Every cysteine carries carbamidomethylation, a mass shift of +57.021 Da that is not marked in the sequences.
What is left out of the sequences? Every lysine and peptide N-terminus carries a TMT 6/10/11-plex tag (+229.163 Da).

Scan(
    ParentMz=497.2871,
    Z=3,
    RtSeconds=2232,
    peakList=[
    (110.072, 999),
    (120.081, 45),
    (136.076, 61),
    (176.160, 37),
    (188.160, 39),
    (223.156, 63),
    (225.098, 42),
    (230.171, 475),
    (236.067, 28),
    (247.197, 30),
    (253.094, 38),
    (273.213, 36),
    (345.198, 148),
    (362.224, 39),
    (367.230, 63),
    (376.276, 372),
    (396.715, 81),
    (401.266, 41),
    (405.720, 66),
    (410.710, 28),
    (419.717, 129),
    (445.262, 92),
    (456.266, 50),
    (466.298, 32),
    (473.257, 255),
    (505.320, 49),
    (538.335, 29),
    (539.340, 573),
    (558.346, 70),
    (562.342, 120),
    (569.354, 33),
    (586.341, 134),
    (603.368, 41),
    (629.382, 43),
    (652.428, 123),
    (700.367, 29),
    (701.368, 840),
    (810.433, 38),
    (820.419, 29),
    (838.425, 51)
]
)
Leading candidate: DQLDHIYK - 0.99
Molecular formula: C62[13C]8H110N14[15N]2O19
Precursor mass error: +3.5 ppm
Bonds covered: 7 of 7
Organism: Mus musculus
Peaks accounted for: H immonium = 110.072, Y immonium = 136.076, int(DH-CO) = 225.098, cleaved tag = 230.171, int(DH) = 253.094, b1 = 345.198, y1 = 376.276, b5-H2O^2 = 410.710, b5^2 = 419.717, a2 = 445.262, b2 = 473.257, y2 = 539.340, a3 = 558.346, b3 = 586.341, y3 = 652.428, b4 = 701.368, a5 = 810.433, b5-H2O = 820.419, b5 = 838.425

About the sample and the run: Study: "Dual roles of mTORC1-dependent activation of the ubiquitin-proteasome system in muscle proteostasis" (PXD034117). Source species: Mus musculus. Sample details: material: skeletal muscle. Enzyme used for proteolysis: trypsin. MS used: Q Exactive HF.